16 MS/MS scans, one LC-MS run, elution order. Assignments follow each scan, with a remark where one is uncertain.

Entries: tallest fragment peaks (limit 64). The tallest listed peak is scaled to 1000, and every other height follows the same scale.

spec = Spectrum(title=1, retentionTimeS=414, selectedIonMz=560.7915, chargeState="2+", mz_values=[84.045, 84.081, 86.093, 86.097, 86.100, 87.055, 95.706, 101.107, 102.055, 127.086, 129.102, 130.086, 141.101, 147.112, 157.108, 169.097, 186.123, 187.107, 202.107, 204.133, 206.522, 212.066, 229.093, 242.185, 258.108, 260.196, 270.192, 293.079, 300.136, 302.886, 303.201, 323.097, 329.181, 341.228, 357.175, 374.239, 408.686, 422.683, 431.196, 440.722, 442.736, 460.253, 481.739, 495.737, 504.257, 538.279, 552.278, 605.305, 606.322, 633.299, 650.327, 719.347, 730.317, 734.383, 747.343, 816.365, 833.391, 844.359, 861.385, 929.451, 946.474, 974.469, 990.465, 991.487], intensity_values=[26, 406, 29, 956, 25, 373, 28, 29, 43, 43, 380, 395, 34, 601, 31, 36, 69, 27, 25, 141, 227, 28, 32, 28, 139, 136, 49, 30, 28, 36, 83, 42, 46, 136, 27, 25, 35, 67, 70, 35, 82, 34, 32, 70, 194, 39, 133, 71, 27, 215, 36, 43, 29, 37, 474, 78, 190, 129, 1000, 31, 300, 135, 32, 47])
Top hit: RLAM[+31.9898]ENNIK
Confidence: good
Modifications: dioxidation on M4
Calculated monoisotopic mass: 1119.5706 Da
Peaks accounted for: 84.045 (Imm-E-H2O) | 84.081 (Imm-K-NH3) | 86.097 (Imm-L/I) | 87.055 (Imm-N) | 101.107 (Imm-K) | 102.055 (Imm-E) | 129.102 (y1-H2O) | 130.086 (y1-NH3) | 147.112 (y1) | 229.093 (int. NN) | 242.185 (y2-H2O) | 260.196 (y2) | 270.192 (b2) | 293.079 (int. M[+31.9898]E) | 341.228 (b3) | 374.239 (y3) | 422.683 (b7-NH3 2+) | 431.196 (b7 2+) | 504.257 (b4) | 552.278 (precursor-NH3 2+) | 605.305 (a5) | 633.299 (b5) | 719.347 (a6) | 730.317 (b6-NH3) | 747.343 (b6) | 833.391 (a7) | 844.359 (b7-NH3) | 861.385 (b7) | 946.474 (a8) | 974.469 (b8)

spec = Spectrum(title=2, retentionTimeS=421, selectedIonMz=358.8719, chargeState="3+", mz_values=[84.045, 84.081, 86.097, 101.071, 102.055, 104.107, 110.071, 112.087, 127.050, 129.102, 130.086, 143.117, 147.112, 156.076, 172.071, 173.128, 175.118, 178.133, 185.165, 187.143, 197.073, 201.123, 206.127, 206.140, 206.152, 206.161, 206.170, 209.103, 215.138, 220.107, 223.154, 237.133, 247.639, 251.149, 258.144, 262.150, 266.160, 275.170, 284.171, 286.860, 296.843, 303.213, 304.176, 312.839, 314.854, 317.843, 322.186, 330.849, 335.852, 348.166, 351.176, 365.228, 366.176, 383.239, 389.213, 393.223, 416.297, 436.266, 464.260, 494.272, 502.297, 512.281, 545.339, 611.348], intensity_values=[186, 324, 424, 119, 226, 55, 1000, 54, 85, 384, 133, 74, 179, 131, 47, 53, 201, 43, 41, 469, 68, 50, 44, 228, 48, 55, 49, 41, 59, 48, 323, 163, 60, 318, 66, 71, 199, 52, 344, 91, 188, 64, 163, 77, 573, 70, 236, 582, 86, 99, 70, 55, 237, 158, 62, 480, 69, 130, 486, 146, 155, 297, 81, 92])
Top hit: HIAAAVEVHK
Confidence: firm
Modifications: none
Calculated monoisotopic mass: 1073.5982 Da
Peaks accounted for: 84.045 (Imm-E-H2O) | 84.081 (Imm-K-NH3) | 86.097 (Imm-L/I) | 102.055 (Imm-E) | 110.071 (Imm-H) | 129.102 (y1-H2O) | 130.086 (y1-NH3) | 147.112 (y1) | 223.154 (a2) | 237.133 (int. VH) | 247.639 (y4-H2O 2+) | 251.149 (b2) | 266.160 (y2-H2O) | 284.171 (y2) | 304.176 (b3-H2O) | 322.186 (b3) | 348.166 (int. EVH-H2O) | 365.228 (y3-H2O) | 366.176 (int. EVH) | 383.239 (y3) | 393.223 (b4) | 436.266 (a5) | 464.260 (b5) | 494.272 (y4-H2O) | 512.281 (y4) | 611.348 (y5)

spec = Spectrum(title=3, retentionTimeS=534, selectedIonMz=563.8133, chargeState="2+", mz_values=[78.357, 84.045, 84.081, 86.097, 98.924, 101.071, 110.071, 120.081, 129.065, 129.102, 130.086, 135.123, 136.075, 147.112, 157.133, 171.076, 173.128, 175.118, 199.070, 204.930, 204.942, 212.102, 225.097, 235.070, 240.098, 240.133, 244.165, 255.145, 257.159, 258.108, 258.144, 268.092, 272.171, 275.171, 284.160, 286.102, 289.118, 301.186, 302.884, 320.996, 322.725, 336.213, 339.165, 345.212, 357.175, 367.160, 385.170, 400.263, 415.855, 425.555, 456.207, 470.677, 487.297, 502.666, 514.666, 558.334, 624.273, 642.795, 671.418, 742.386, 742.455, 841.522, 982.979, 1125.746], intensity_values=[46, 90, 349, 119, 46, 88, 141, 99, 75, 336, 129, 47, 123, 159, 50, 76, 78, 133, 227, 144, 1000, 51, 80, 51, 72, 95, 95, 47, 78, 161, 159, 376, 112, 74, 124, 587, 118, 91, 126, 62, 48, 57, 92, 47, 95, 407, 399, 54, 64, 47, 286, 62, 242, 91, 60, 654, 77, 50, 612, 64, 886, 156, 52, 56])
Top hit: [+26.0157]-DGSVAIASKPR
Confidence: good
Modifications: an acetaldehyde adduct on the N-terminus
Calculated monoisotopic mass: 1125.6142 Da
Peaks accounted for: 84.081 (Imm-K-NH3) | 86.097 (Imm-L/I) | 171.076 (a2) | 175.118 (y1) | 199.070 (b2) | 240.133 (int. SVA-H2O) | 255.145 (y2-NH3) | 258.108 (a3) | 258.144 (int. SVA) | 268.092 (b3-H2O) | 272.171 (y2) | 286.102 (b3) | 336.213 (y6 2+) | 357.175 (a4) | 367.160 (b4-H2O) | 385.170 (b4) | 400.263 (y3) | 456.207 (b5) | 487.297 (y4) | 558.334 (y5) | 671.418 (y6) | 742.455 (y7) | 841.522 (y8)

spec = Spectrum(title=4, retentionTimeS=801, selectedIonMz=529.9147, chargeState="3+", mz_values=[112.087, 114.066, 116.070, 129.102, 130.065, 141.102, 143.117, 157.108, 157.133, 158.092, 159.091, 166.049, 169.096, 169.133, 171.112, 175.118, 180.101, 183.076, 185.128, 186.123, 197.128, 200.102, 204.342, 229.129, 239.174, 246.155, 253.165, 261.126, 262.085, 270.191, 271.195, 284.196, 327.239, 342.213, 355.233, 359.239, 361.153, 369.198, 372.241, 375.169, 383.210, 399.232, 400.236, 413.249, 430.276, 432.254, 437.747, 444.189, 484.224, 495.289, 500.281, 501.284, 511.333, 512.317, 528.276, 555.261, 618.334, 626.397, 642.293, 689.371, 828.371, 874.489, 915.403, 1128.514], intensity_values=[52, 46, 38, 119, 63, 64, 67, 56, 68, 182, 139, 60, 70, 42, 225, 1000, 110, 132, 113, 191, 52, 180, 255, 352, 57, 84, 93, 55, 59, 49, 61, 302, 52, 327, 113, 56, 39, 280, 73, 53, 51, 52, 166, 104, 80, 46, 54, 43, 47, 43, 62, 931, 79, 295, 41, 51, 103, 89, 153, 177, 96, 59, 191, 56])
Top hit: AQIM[+15.9949]NVSWSADH[+57.0215]R
Confidence: good
Modifications: oxidation on M4 and carbamidomethylation on H12
Calculated monoisotopic mass: 1586.7260 Da
Peaks accounted for: 112.087 (Imm-R-NH3) | 157.108 (y1-H2O) | 158.092 (y1-NH3) | 159.091 (Imm-W) | 175.118 (y1) | 183.076 (b2-NH3) | 200.102 (b2) | 361.153 (int. M[+15.9949]NV) | 369.198 (y2) | 375.169 (int. IM[+15.9949]N) | 484.224 (y3) | 555.261 (y4) | 642.293 (y5) | 828.371 (y6) | 915.403 (y7) | 1128.514 (y9)

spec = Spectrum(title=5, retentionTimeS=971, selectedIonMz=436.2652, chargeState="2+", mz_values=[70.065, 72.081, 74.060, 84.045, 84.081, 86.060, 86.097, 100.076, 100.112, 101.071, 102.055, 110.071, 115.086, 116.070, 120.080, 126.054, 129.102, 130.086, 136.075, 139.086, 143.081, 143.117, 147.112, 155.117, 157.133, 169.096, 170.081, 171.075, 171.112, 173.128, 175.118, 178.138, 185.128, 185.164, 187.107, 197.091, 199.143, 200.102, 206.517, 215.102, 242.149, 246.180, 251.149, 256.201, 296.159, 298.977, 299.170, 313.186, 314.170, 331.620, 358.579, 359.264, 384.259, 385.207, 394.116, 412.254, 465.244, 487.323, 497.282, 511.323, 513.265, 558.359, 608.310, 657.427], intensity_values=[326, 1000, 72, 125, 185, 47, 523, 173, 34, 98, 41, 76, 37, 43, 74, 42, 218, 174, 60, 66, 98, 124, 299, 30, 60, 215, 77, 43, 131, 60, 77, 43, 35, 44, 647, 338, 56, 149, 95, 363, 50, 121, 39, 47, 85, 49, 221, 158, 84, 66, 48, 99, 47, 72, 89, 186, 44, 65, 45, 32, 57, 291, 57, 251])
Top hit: [+26.0157]-STVAQLVK
Confidence: good
Modifications: an acetaldehyde adduct on the N-terminus
Calculated monoisotopic mass: 870.5175 Da
Peaks accounted for: 72.081 (Imm-V) | 74.060 (Imm-T) | 84.045 (Imm-Q-NH3) | 84.081 (Imm-K-NH3) | 86.060 (a1) | 86.097 (Imm-L/I) | 101.071 (Imm-Q) | 129.102 (y1-H2O) | 130.086 (y1-NH3) | 143.117 (int. VA-CO) | 147.112 (y1) | 171.112 (int. VA) | 187.107 (a2) | 197.091 (b2-H2O) | 200.102 (int. AQ) | 215.102 (b2) | 242.149 (int. QL) | 246.180 (y2) | 296.159 (b3-H2O) | 299.170 (int. VAQ) | 313.186 (int. AQL) | 314.170 (b3) | 359.264 (y3) | 385.207 (b4) | 412.254 (int. VAQL) | 487.323 (y4) | 513.265 (b5) | 558.359 (y5) | 657.427 (y6)

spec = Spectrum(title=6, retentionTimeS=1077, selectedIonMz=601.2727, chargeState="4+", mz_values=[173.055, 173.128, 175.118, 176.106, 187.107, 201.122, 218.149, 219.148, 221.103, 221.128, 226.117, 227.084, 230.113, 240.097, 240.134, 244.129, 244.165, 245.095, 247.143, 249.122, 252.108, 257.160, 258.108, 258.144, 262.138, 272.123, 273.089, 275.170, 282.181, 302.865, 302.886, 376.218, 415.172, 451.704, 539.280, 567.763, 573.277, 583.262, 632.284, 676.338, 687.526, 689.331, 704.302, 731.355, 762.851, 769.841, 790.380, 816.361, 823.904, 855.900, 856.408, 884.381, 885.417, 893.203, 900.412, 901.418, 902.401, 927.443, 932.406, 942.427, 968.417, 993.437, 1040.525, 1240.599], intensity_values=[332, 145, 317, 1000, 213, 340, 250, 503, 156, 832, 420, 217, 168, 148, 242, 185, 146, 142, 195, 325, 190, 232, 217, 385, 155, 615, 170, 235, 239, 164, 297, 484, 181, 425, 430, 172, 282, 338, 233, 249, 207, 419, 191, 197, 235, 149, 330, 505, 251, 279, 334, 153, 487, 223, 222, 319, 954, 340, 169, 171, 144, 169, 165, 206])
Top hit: GDVFTC[+57.0215]S[+27.9949]VMHEALHNHYTQK
Confidence: tentative
Close rivals: GDVFT[+27.9949]C[+57.0215]SVMHEALHNHYTQK (speculative)
Peaks accounted for for the first candidate: 173.055 (b2) | 226.117 (y5 3+) | 244.129 (a3) | 257.160 (y2-H2O) | 258.144 (y2-NH3) | 272.123 (b3) | 275.170 (y2) | 376.218 (y3) | 415.172 (int. NHY) | 539.280 (y4) | 676.338 (y5) | 689.331 (y11 2+) | 790.380 (y6) | 927.443 (y7) | 1040.525 (y8) | 1240.599 (y10)

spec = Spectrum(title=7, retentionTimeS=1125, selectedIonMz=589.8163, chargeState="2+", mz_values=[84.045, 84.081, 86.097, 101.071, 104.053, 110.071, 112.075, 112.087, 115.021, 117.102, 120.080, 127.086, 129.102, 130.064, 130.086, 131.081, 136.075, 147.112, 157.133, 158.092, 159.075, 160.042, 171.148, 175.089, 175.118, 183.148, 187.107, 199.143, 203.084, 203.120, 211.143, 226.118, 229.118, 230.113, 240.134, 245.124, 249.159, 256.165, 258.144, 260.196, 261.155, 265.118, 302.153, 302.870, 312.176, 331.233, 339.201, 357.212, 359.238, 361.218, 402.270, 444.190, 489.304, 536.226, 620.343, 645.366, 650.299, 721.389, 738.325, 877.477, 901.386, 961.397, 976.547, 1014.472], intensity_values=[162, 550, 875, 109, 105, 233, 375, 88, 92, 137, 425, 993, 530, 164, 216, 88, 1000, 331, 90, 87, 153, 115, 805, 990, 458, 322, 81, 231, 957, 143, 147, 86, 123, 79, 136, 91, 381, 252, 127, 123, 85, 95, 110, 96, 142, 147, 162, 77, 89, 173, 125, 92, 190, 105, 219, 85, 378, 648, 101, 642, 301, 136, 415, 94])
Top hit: AMVK[+27.9949]TMSAALK
Confidence: good
Modifications: formylation on K4
Calculated monoisotopic mass: 1177.6199 Da
Peaks accounted for: 84.081 (Imm-K-NH3) | 86.097 (Imm-L/I) | 104.053 (Imm-M) | 129.102 (y1-H2O) | 130.086 (y1-NH3) | 147.112 (y1) | 175.089 (a2) | 203.084 (b2) | 230.113 (int. SAA) | 256.165 (int. AAL) | 260.196 (y2) | 302.153 (b3) | 331.233 (y3) | 339.201 (int. VK[+27.9949]T-H2O) | 357.212 (int. VK[+27.9949]T) | 402.270 (y4) | 489.304 (y5) | 620.343 (y6) | 721.389 (y7) | 877.477 (y8) | 976.547 (y9)

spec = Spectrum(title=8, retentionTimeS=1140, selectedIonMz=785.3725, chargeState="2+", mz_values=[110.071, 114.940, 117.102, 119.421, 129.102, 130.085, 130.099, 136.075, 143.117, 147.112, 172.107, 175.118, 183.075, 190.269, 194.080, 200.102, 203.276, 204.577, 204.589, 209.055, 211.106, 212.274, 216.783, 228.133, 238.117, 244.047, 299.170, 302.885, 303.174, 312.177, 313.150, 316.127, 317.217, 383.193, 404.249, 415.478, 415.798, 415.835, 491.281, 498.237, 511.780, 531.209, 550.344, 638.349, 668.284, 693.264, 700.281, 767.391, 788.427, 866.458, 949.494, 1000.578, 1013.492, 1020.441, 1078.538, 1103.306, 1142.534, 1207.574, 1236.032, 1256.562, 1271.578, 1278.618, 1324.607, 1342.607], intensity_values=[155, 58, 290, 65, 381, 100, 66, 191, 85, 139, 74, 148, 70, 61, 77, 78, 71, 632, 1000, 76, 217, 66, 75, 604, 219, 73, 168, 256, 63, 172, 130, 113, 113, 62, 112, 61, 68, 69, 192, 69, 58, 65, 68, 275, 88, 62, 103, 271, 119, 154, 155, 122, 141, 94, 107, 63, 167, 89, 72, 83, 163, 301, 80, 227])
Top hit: VQAEEM[+15.9949]VEFSSGLK
Confidence: firm
Modifications: oxidation on M6
Calculated monoisotopic mass: 1568.7392 Da
Peaks accounted for: 129.102 (y1-H2O) | 130.085 (y1-NH3) | 147.112 (y1) | 211.106 (b2-NH3) | 228.133 (b2) | 299.170 (b3) | 317.217 (y3) | 404.249 (y4) | 491.281 (y5) | 638.349 (y6) | 767.391 (y7) | 866.458 (y8) | 949.494 (y9-CH4SO) | 1013.492 (y9) | 1078.538 (y10-CH4SO) | 1142.534 (y10) | 1207.574 (y11-CH4SO) | 1271.578 (y11) | 1278.618 (y12-CH4SO) | 1324.607 (y12-H2O) | 1342.607 (y12)

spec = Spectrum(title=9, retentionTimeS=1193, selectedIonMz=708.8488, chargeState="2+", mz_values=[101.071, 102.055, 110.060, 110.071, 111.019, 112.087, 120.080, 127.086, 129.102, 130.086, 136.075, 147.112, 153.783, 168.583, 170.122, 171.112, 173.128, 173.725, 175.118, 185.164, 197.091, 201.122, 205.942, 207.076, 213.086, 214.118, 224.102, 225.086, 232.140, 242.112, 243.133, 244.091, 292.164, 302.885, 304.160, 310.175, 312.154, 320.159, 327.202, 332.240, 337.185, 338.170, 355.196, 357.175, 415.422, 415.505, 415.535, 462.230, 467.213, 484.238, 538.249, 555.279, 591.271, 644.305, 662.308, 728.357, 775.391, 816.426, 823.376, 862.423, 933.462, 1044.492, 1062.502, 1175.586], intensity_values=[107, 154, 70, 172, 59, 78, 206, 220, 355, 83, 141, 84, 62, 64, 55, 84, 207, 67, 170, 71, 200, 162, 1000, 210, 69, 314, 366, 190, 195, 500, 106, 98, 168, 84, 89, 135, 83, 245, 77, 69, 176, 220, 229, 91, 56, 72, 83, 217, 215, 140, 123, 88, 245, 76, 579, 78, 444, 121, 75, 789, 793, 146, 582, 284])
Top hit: [+26.0157]-QSLEASLAETEGR
Confidence: fair
Peaks accounted for: 101.071 (Imm-Q) | 102.055 (Imm-E) | 112.087 (Imm-R-NH3) | 127.086 (a1) | 173.128 (int. SL-CO) | 175.118 (y1) | 201.122 (int. SL) | 214.118 (a2) | 224.102 (b2-H2O) | 225.086 (b2-NH3) | 232.140 (y2) | 242.112 (b2) | 243.133 (int. LE) | 327.202 (a3) | 337.185 (b3-H2O) | 338.170 (b3-NH3) | 355.196 (b3) | 462.230 (y4) | 467.213 (b4-NH3) | 484.238 (b4) | 538.249 (b5-NH3) | 555.279 (b5) | 591.271 (y5) | 662.308 (y6) | 775.391 (y7) | 862.423 (y8) | 933.462 (y9) | 1044.492 (y10-H2O) | 1062.502 (y10) | 1175.586 (y11)

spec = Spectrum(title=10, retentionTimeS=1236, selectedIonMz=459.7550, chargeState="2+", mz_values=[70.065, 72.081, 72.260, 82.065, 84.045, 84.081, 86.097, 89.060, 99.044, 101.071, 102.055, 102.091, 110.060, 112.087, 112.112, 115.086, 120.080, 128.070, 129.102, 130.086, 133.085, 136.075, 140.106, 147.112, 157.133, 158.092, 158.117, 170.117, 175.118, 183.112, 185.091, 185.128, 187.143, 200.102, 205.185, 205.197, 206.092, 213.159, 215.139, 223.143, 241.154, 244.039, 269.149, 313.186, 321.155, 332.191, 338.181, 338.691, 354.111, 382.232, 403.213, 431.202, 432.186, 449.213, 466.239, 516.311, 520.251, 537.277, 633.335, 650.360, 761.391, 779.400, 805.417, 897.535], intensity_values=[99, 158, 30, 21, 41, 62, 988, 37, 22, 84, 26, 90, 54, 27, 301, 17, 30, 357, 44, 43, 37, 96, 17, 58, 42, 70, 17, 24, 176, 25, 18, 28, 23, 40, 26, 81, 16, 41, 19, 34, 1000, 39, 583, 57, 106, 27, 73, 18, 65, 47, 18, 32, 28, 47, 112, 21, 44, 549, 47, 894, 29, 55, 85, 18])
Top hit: [+26.0157]-LELAQYR
Confidence: good
Modifications: an acetaldehyde adduct on the N-terminus
Calculated monoisotopic mass: 917.4971 Da
Peaks accounted for: 84.045 (Imm-E-H2O) | 86.097 (Imm-L/I) | 101.071 (Imm-Q) | 102.055 (Imm-E) | 112.087 (Imm-R-NH3) | 112.112 (a1) | 136.075 (Imm-Y) | 140.106 (b1) | 157.133 (int. LA-CO) | 158.092 (y1-NH3) | 175.118 (y1) | 185.128 (int. LA) | 200.102 (int. AQ) | 241.154 (a2) | 269.149 (b2) | 313.186 (int. LAQ) | 321.155 (y2-NH3) | 338.181 (y2) | 382.232 (b3) | 449.213 (y3-NH3) | 466.239 (y3) | 520.251 (y4-NH3) | 537.277 (y4) | 633.335 (y5-NH3) | 650.360 (y5) | 761.391 (y6-H2O) | 779.400 (y6)

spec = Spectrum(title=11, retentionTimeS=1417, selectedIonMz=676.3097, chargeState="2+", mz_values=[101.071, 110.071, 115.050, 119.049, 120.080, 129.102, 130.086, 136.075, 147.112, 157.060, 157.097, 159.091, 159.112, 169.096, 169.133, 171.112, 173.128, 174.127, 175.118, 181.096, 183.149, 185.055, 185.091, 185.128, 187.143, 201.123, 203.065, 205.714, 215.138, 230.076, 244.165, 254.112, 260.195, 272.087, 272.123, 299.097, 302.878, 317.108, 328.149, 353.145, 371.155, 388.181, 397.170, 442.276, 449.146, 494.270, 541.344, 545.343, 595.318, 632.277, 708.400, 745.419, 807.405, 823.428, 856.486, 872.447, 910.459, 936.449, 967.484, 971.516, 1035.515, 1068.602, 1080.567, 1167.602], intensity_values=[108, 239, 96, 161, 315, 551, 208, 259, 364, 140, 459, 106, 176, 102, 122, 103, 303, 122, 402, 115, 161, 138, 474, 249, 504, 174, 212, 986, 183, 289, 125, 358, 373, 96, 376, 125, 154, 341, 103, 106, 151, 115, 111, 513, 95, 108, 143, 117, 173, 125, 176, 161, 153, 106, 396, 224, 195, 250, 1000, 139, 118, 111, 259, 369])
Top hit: [+27.9949]-SNSVEM[+15.9949]DWVLK
Confidence: tentative
Close rivals: S[+27.9949]NSVEM[+15.9949]DWVLK (speculative); SNS[+27.9949]VEM[+15.9949]DWVLK (speculative)
Peaks accounted for for the first candidate: 129.102 (y1-H2O) | 130.086 (y1-NH3) | 147.112 (y1) | 159.091 (Imm-W) | 230.076 (b2) | 260.195 (y2) | 299.097 (b3-H2O) | 317.108 (b3) | 545.343 (y4) | 807.405 (y6) | 872.447 (y7-CH4SO) | 936.449 (y7) | 971.516 (y8-CH4SO) | 1035.515 (y8)

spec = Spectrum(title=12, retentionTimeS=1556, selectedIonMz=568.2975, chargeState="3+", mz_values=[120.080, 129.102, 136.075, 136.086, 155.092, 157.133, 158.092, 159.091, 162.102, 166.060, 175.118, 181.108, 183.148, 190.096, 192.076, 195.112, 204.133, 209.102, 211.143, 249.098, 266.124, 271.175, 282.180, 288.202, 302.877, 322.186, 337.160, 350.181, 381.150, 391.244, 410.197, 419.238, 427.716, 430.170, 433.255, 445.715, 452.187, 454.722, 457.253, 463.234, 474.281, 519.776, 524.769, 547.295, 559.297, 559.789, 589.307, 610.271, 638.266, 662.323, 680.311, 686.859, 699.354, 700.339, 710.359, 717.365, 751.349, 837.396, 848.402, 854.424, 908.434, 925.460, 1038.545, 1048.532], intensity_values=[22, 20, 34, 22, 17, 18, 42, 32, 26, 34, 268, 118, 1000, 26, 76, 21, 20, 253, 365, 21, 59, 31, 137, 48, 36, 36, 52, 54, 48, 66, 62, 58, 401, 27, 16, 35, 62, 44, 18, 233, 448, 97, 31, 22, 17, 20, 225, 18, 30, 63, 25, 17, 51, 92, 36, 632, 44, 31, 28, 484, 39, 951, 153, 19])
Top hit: no confident match

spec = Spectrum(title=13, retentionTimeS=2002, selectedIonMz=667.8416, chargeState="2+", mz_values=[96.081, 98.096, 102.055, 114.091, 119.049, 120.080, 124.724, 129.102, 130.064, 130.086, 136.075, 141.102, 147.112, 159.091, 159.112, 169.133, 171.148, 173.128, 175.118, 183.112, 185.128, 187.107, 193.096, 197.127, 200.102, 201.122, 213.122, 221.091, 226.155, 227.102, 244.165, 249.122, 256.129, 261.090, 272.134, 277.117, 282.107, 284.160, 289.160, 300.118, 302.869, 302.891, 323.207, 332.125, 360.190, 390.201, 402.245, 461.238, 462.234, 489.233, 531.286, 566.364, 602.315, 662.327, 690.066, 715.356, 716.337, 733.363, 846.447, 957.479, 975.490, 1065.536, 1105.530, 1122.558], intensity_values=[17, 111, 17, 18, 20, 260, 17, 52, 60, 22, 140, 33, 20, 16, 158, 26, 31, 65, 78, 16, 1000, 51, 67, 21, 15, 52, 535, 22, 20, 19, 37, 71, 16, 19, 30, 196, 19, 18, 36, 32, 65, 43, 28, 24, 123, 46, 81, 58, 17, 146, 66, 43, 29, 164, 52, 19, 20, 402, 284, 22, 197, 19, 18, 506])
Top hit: [+26.0157]-SVFEIAMELNR
Confidence: good
Modifications: an acetaldehyde adduct on the N-terminus
Calculated monoisotopic mass: 1333.6700 Da
Peaks accounted for: 102.055 (Imm-E) | 120.080 (Imm-F) | 175.118 (y1) | 185.128 (a2) | 213.122 (b2) | 249.122 (int. FE-CO) | 261.090 (int. ME) | 272.134 (y2-NH3) | 277.117 (int. FE) | 289.160 (y2) | 332.125 (int. AME) | 360.190 (b3) | 390.201 (int. FEI) | 402.245 (y3) | 461.238 (a4) | 489.233 (b4) | 531.286 (y4) | 602.315 (b5) | 662.327 (y5) | 715.356 (y6-H2O) | 716.337 (y6-NH3) | 733.363 (y6) | 846.447 (y7) | 957.479 (y8-H2O) | 975.490 (y8) | 1105.530 (y9-NH3) | 1122.558 (y9)

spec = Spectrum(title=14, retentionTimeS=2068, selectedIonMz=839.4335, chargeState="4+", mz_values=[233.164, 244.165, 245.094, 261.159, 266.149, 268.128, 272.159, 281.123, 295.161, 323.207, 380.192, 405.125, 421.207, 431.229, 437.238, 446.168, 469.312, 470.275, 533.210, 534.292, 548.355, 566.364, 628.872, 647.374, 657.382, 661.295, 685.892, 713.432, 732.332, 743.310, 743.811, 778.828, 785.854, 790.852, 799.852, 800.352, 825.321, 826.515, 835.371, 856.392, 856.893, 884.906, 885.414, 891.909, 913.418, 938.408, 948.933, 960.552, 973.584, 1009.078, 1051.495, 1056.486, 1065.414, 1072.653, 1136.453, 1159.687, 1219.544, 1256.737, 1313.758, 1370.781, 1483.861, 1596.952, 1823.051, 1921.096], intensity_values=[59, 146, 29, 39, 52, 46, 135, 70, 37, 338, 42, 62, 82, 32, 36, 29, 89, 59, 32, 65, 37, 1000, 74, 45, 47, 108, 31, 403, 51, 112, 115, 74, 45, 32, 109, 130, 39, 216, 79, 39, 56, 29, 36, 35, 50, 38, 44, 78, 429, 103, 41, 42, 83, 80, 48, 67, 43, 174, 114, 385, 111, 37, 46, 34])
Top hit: YDKLTVPDDMAANC[+57.0215]IYLNIPSKGHVLLHR picked at isotope +1
Confidence: tentative
Peaks accounted for: 261.159 (y4-NH3 2+) | 628.872 (y11 2+) | 685.892 (y12 2+) | 1256.737 (y11) | 1370.781 (y12) | 1483.861 (y13)

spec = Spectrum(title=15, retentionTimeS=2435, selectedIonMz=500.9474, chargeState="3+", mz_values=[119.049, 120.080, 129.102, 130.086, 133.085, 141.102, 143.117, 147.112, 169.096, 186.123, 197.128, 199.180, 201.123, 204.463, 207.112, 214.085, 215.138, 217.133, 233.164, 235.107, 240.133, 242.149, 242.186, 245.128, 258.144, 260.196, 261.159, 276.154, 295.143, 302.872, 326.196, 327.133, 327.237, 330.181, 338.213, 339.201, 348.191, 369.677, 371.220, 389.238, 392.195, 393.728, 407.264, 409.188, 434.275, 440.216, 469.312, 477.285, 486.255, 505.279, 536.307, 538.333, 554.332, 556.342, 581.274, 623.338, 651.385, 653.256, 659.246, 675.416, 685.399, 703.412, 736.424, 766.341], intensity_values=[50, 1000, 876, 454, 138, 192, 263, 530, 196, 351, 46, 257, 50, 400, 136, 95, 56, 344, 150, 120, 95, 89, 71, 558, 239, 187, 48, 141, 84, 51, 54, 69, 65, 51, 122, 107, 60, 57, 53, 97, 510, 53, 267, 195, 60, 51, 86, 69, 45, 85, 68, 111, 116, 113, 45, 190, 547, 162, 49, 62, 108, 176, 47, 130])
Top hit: GIK[+57.0215]LSFM[+15.9949]PFFLK
Confidence: fair
Peaks accounted for: 120.080 (Imm-F) | 129.102 (y1-H2O) | 130.086 (y1-NH3) | 143.117 (a2) | 147.112 (y1) | 242.186 (y2-H2O) | 260.196 (y2) | 326.196 (y5 2+) | 330.181 (int. LSF-H2O) | 339.201 (b3-NH3) | 348.191 (int. LSF) | 392.195 (int. PFF) | 407.264 (y3) | 469.312 (b4) | 505.279 (int. PFFL) | 538.333 (b5-H2O) | 554.332 (y4) | 556.342 (b5) | 651.385 (y5) | 675.416 (a6) | 685.399 (b6-H2O) | 703.412 (b6)

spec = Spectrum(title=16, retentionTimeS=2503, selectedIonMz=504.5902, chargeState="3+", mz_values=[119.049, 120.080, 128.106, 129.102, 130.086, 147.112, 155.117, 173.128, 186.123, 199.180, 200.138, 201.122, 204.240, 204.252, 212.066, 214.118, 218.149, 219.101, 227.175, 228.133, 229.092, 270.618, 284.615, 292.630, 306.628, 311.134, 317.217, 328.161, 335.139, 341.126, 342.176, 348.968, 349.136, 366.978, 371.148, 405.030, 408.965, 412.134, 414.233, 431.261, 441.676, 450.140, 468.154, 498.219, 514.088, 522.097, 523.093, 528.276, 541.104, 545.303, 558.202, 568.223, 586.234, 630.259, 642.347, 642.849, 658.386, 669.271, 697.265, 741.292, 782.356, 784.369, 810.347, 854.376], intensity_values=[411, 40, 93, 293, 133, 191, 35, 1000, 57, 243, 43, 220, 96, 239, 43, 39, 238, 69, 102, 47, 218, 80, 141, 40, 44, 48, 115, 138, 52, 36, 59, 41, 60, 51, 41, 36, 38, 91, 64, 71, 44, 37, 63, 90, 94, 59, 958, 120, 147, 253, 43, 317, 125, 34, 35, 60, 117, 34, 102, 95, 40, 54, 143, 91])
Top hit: unidentified

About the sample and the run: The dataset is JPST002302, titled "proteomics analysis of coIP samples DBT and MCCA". The sample originates from Mus musculus. Co-immunoprecipitation proteomics from mouse hearts to examine interaction partners of BCKDH complex component DBT and of MCCA in wild type versus mitolnc-deficient mice. Specific antibody pull-downs are compared with IgG control pull-downs, with three biological replicates per group, each analysed as several runs. Conditions of this sample: treatment: anti-DBT antibody pull-down. Protein cleavage by trypsin. MS/MS on Q Exactive, fragmentation by HCD.